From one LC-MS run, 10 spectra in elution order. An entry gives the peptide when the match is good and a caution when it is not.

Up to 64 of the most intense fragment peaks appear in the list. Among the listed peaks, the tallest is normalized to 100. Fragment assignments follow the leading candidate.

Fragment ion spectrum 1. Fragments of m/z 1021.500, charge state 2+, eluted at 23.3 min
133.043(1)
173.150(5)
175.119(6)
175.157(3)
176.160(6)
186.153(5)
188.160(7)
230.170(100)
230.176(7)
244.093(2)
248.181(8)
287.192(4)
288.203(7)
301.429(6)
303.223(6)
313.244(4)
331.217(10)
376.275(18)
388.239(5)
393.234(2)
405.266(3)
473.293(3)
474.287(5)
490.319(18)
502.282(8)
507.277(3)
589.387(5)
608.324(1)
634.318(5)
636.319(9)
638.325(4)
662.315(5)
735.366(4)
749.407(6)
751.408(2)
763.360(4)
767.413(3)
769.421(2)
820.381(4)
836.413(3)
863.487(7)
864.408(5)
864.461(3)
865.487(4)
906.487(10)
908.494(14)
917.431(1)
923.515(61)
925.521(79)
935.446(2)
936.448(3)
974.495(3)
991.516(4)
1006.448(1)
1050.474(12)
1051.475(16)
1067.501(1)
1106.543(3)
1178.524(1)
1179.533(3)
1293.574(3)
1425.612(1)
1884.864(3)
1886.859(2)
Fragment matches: 133.043 Imm-C(cam) | 230.170 intact tag | 303.223 a_1 | 331.217 b_1 | 376.275 y_1 | 388.239 b_2 | 473.293 y_2-17 | 474.287 a_3 | 490.319 y_2 | 502.282 b_3 | 589.387 y_3 | 634.318 a_4 | 662.315 b_4 | 735.366 a_5 | 763.360 b_5 | 836.413 a_6 | 864.408 b_6 | 917.431 b_7-18 | 935.446 b_7 | 936.448 b_7+i | 974.495 y_6-17 | 991.516 y_6 | 1050.474 b_8 | 1051.475 b_8+i | 1106.543 y_7 | 1178.524 b_9 | 1179.533 b_9+i
Potential peptides:
1. (+229.16)-TGNC(+57.02)TTADQNC(+57.02)VNK(+229.16) with an M+1 precursor 0.99
Share of listed intensity explained: 46%
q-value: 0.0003

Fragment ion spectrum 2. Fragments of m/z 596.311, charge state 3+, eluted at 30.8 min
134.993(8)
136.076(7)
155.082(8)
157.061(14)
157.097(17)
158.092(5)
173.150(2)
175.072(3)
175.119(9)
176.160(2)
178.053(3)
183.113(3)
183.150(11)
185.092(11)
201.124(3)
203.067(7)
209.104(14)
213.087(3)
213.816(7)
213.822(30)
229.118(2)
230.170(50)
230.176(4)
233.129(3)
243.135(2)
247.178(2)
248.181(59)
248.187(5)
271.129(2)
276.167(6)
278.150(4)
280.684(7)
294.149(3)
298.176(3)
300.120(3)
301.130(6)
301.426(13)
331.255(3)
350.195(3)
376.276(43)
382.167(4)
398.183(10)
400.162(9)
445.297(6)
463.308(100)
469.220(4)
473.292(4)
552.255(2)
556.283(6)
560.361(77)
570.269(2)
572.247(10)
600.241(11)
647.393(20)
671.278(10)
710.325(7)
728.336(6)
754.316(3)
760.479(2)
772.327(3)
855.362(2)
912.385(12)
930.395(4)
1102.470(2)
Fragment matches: 136.076 Imm-Y | 155.082 internal GP | 157.097 internal SP-28 | 175.072 a_2 | 183.113 internal LS-18 | 185.092 internal SP | 201.124 internal LS | 203.067 b_2 | 209.104 internal HA | 213.087 internal DP | 230.170 intact tag | 280.684 y_3^2 | 298.176 internal PLS | 300.120 b_3 | 301.130 internal YH | 376.276 y_1 | 398.183 internal PYH | 445.297 y_2-18 | 463.308 y_2 | 469.220 internal PYHA | 560.361 y_3 | 570.269 internal PYHAT | 572.247 a_5 | 600.241 b_5 | 647.393 y_4 | 671.278 b_6 | 754.316 b_7-18 | 760.479 y_5 | 772.327 b_7 | 855.362 b_8-18 | 912.385 b_9-18 | 930.395 b_9
Potential peptides:
1. SDPYHATTGPLSPSK(+229.16) 0.99
Share of listed intensity explained: 66%
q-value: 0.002

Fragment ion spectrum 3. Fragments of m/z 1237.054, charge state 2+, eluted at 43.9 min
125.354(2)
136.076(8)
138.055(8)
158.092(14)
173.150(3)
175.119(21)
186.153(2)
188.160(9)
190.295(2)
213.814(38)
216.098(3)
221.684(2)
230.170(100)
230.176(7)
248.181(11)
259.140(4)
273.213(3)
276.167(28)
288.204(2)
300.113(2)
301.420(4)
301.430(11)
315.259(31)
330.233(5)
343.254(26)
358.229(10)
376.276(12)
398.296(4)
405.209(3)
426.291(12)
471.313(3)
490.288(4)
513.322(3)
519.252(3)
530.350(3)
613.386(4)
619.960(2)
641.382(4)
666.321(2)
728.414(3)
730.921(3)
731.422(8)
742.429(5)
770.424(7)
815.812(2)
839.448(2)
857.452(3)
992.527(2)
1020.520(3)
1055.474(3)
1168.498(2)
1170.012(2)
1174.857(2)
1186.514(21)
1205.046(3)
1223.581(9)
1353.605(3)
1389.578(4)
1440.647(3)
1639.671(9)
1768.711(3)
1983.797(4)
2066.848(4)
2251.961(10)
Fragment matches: 136.076 Imm-Y | 158.092 y_1-17 | 175.119 y_1 | 230.170 intact tag | 259.140 y_2-17 | 276.167 y_2 | 315.259 a_1 | 343.254 b_1 | 405.209 y_3 | 426.291 b_2-64 | 490.288 b_2 | 513.322 b_3-64 | 519.252 y_4 | 641.382 b_4-64 | 666.321 y_5 | 770.424 b_5-64 | 857.452 b_6-64 | 1020.520 b_7-64 | 1055.474 y_9 | 1168.498 y_10-18 | 1186.514 y_10 | 1440.647 b_11-64
Potential peptides:
1. (+229.16)-LM(+15.99)SQESYSDMSSQSFNETR with an M+1 precursor 0.98
Share of listed intensity explained: 57%
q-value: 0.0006

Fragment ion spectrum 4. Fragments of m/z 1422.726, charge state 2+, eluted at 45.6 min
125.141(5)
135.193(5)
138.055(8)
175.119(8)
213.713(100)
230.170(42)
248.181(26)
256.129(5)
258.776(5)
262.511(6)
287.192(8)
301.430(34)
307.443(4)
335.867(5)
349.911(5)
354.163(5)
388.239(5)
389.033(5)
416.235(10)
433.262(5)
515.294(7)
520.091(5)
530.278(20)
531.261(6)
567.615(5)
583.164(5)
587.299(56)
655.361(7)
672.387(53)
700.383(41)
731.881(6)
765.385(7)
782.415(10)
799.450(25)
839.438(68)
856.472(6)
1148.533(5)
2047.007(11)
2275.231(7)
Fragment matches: 175.119 y_1 | 230.170 intact tag | 256.129 internal GPT | 287.192 b_1 | 388.239 a_2 | 416.235 b_2 | 515.294 y_5 | 530.278 b_3 | 587.299 b_4 | 672.387 a_5 | 700.383 b_5 | 765.385 y_8-17 | 782.415 y_8 | 799.450 b_6 | 839.438 y_9 | 856.472 b_7
Potential peptides:
1. (+229.16)-GENGIVGPTGSVGAAGPSGPNGPP(+15.99)GPVGSR 0.35

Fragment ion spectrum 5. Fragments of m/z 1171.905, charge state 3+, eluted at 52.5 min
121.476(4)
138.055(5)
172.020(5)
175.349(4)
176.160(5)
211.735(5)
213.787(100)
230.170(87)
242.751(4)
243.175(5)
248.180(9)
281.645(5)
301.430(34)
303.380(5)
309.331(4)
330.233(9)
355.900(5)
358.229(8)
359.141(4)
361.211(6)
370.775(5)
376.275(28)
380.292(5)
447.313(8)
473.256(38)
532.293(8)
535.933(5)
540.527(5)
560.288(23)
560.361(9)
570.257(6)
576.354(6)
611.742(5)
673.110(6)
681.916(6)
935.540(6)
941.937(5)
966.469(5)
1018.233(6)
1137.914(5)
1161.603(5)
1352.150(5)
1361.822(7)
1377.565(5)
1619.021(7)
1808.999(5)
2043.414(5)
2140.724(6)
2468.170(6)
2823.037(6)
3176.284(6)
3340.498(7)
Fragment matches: 230.170 intact tag | 330.233 a_1 | 358.229 b_1 | 376.275 y_1 | 447.313 y_2 | 473.256 b_2 | 532.293 a_3 | 560.288 b_3 | 570.257 internal PPPYD | 576.354 y_3 | 935.540 y_6
Potential peptides:
1. (+229.16)-QDSPPPPYDTYPRPPSM(+15.99)SC(+57.02)ASPYVEAK(+229.16) with an M+2 precursor 0.25
2. (+229.16)-QDSP(+15.99)PPPYDTYPRPPSMSC(+57.02)ASPYVEAK(+229.16) with an M+2 precursor 0.10
3. (+229.16)-QDSPP(+15.99)PPYDTYPRPPSMSC(+57.02)ASPYVEAK(+229.16) with an M+2 precursor 0.10
4. (+229.16)-QDSPPP(+15.99)PYDTYPRPPSMSC(+57.02)ASPYVEAK(+229.16) with an M+2 precursor 0.10

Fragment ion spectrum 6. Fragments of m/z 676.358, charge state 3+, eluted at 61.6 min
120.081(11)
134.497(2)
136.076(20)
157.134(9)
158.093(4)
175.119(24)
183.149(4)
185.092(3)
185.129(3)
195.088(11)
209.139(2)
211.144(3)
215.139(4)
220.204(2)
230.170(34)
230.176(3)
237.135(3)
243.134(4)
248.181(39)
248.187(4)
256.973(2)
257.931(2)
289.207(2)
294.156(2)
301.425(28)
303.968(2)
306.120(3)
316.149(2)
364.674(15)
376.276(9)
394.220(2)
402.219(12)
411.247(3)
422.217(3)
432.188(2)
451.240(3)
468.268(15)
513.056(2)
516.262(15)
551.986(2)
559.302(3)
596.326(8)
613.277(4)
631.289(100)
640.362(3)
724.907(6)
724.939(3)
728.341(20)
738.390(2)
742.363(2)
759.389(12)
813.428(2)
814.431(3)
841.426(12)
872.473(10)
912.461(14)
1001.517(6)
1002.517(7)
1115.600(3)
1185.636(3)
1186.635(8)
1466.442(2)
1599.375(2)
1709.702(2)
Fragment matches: 136.076 Imm-Y | 157.134 internal LA-28 | 158.093 y_1-17 | 175.119 y_1 | 183.149 internal PL-28 | 185.129 internal LA | 195.088 internal GH | 209.139 internal HV-28 | 211.144 internal PL | 215.139 internal LE-28 | 230.170 intact tag | 237.135 internal HV | 243.134 internal LE | 294.156 internal GHV | 394.220 y_3-17 | 402.219 b_2 | 411.247 y_3 | 422.217 internal QGHV | 451.240 y_4-17 | 468.268 y_4 | 516.262 b_3 | 596.326 y_5 | 613.277 b_4-18 | 631.289 b_4 | 728.341 b_5 | 742.363 y_6-17 | 759.389 y_6 | 813.428 a_6 | 814.431 a_6+i | 841.426 b_6 | 872.473 y_7 | 912.461 b_7 | 1001.517 y_8 | 1002.517 y_8+i | 1185.636 y_10 | 1186.635 y_10+i
Potential peptides:
1. (+229.16)-GDNDPLALELYQGHVR with an M+1 precursor 0.99
Share of listed intensity explained: 71%
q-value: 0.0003

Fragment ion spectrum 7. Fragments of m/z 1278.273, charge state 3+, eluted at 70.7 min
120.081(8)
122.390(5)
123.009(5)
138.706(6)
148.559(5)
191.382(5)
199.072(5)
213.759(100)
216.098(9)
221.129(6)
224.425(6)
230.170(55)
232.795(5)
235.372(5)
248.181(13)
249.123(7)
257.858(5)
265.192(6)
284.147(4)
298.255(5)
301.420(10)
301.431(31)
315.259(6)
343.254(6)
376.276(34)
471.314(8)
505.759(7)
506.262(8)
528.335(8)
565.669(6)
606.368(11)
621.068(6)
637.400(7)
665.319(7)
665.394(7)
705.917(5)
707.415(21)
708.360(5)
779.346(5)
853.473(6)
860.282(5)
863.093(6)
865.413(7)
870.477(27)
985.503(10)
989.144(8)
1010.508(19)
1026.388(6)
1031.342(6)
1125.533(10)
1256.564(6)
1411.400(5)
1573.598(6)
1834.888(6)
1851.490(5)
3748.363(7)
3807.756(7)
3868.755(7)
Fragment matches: 120.081 Imm-F | 230.170 intact tag | 315.259 a_1 | 343.254 b_1 | 376.276 y_1 | 471.314 b_2 | 505.759 b_7^2 | 506.262 b_7^2+i | 528.335 b_3 | 606.368 y_3 | 637.400 a_4 | 665.319 b_10^2 | 665.394 b_4 | 707.415 y_4 | 870.477 y_5 | 985.503 y_6 | 1010.508 b_7 | 1125.533 b_8
Potential peptides:
1. (+229.16)-IQGHSEEN(+0.98)GFITFSQYSSESDTTADYTTEK(+229.16) with an M+1 precursor 0.90
Share of listed intensity explained: 42%

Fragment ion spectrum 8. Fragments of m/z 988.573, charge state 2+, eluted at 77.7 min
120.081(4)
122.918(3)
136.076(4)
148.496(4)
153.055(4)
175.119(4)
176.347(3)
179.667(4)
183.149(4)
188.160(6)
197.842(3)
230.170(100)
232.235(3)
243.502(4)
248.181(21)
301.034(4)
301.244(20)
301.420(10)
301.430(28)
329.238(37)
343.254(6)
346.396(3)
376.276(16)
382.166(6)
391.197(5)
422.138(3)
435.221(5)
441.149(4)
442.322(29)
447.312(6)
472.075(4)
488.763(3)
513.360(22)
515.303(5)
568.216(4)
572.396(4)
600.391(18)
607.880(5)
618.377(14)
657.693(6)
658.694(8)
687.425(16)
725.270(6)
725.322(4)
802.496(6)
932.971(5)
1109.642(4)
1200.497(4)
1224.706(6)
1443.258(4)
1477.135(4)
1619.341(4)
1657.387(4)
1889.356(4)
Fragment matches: 230.170 intact tag | 301.244 a_1 | 329.238 b_1 | 376.276 y_1 | 442.322 b_2 | 447.312 y_2 | 513.360 b_3 | 572.396 a_4 | 600.391 b_4 | 618.377 y_4 | 687.425 b_5 | 802.496 y_6 | 1109.642 b_9-64
Potential peptides:
1. (+229.16)-VLASSPIM(+15.99)EAIGNAK(+229.16) with an M+1 precursor 0.85
2. (+229.16)-VLASSP(+15.99)IMEAIGNAK(+229.16) with an M+1 precursor 0.10
Share of listed intensity explained: 57%
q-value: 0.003

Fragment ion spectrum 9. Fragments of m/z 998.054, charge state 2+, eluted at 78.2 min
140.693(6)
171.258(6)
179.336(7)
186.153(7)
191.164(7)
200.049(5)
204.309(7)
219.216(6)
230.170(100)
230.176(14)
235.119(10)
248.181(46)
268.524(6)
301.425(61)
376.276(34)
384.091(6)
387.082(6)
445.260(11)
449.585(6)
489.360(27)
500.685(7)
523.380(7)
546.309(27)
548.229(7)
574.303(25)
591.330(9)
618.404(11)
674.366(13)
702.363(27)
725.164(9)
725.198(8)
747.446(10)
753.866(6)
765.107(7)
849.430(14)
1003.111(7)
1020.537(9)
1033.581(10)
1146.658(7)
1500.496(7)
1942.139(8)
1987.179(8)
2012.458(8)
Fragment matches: 230.170 intact tag | 376.276 y_1 | 445.260 b_2 | 489.360 y_2 | 546.309 a_3 | 574.303 b_3 | 618.404 y_3 | 674.366 a_4 | 702.363 b_4 | 747.446 y_4 | 849.430 b_5
Potential peptides:
1. (+229.16)-SQEQFLGLDEELK(+229.16) with an M+1 precursor 0.99
Share of listed intensity explained: 48%
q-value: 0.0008

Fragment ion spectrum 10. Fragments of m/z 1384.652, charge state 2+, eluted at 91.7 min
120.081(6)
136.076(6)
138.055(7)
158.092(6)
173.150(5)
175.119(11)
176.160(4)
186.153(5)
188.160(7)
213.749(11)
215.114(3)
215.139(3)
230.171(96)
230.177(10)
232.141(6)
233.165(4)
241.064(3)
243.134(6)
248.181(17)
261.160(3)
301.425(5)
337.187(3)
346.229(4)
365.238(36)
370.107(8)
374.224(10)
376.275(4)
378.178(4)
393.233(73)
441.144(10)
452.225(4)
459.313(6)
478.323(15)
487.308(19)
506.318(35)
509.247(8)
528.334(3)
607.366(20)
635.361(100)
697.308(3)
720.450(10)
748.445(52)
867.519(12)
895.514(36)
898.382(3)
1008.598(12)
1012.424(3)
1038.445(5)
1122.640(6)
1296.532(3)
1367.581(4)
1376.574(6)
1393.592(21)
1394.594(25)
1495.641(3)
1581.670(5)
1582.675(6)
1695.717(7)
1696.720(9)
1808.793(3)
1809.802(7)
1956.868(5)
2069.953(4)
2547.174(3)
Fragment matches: 120.081 Imm-F | 136.076 Imm-Y | 158.092 y_1-17 | 175.119 y_1 | 215.114 y_2-17 | 215.139 internal IE-28 | 230.171 intact tag | 232.141 y_2 | 233.165 internal LF-28 | 243.134 internal IE | 261.160 internal LF | 365.238 a_1 | 378.178 y_3-17 | 393.233 b_1 | 452.225 y_4 | 478.323 a_2 | 506.318 b_2 | 509.247 y_5 | 607.366 a_3 | 635.361 b_3 | 697.308 y_7 | 720.450 a_4 | 748.445 b_4 | 867.519 a_5 | 895.514 b_5 | 898.382 y_10 | 1008.598 b_6 | 1122.640 b_7
Potential peptides:
1. (+229.16)-YIELFLNSTP(+15.99)GGGSGMGGSGMGGYGR with an M+1 precursor 0.70
2. (+229.16)-YIELFLNSTPGGGSGM(+15.99)GGSGMGGYGR with an M+1 precursor 0.30

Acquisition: Sample source (organism): Mus musculus. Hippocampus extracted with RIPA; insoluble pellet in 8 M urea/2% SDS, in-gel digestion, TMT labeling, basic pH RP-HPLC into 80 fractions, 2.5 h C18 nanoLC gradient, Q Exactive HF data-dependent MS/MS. Sample conditions: run type: fraction series; material: hippocampus; time: 12 months of age; extract: RIPA-insoluble fraction (8 M urea, 2% SDS); tmt mix: wild type and N40K transgenic; fraction: 32. The protease here was trypsin. Fragment spectra were generated by HCD and measured on Q Exactive HF.